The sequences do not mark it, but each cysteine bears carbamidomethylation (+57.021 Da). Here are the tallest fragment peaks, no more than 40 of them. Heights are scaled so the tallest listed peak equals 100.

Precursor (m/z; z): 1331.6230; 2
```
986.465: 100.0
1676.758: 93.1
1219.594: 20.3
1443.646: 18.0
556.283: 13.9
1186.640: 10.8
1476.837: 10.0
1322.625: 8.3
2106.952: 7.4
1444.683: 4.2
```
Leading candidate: VQRGDIMADGPSTDMGELALGQNMR
Assignment confidence: 0.60
Lower-ranked matches: something unlisted 0.40
Measured neutral mass: 2661.231 Da
Matched peaks:
ion	m/z
b9	986.465
y16	1676.758
y11	1219.594
b14	1443.646
b5	556.283
parent-H2O++	1322.625
y20	2106.952

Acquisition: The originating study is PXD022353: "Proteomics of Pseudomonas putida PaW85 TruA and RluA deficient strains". The sample is from Pseudomonas putida KT2440. The digestion used trypsin. The mass spectrometer was LTQ Orbitrap XL.